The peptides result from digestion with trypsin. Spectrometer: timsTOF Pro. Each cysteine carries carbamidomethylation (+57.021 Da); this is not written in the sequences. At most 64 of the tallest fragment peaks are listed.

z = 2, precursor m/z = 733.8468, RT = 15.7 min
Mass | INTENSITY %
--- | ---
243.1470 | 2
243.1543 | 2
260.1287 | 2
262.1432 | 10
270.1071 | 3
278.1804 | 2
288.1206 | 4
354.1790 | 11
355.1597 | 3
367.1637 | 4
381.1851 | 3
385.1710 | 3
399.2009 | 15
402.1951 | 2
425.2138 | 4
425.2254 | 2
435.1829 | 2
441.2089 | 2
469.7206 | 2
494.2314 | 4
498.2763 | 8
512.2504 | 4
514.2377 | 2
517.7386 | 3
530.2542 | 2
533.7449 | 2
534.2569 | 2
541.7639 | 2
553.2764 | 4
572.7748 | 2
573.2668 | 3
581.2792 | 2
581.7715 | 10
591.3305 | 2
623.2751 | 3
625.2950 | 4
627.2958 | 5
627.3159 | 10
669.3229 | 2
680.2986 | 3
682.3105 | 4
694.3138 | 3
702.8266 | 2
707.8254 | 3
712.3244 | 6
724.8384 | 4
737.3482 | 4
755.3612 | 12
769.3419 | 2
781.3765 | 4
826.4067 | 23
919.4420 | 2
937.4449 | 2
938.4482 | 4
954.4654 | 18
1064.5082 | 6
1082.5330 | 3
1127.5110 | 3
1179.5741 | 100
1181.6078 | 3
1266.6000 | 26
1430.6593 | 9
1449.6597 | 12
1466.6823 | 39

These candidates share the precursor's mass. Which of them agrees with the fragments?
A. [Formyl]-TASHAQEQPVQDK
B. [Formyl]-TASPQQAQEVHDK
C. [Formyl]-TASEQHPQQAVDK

B. Matched b and y ions by option: 5 for A, 15 for B and 5 for C.

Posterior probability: 85%
Peak labels: 262.1432: y2 +DK, 399.2009: y3 +H, 498.2763: y4 +V, 627.3159: y5 +E, 755.3612: y6 +Q, 826.4067: y7 +A, 954.4654: y8 +Q, 1082.5330: y9 +Q, 541.7639: y9^2+, 1179.5741: y10 +P, 1266.6000: y11 +S, 669.3229: y12^2+ +A, 288.1206: b3 +[Formyl]-TAS, 385.1710: b4 +P, 712.3244: b7 +QQA, 381.1851: y3-H2O, 737.3482: y6-H2O, 937.4449: y8-NH3, 1064.5082: y9-H2O, 581.2792: y10-H2O^2+, 581.7715: y10-NH3^2+, 625.2950: y11-NH3^2+, 270.1071: b3-H2O, 367.1637: b4-H2O, 623.2751: b6-H2O, 694.3138: b7-H2O, 260.1287: a3, 724.8384: precursor-H2O^2+, 1466.6823: precursor, 354.1790: internal-PQQ, 425.2138: internal-PQQA, 441.2089: internal-SPQQ, 553.2764: internal-PQQAQ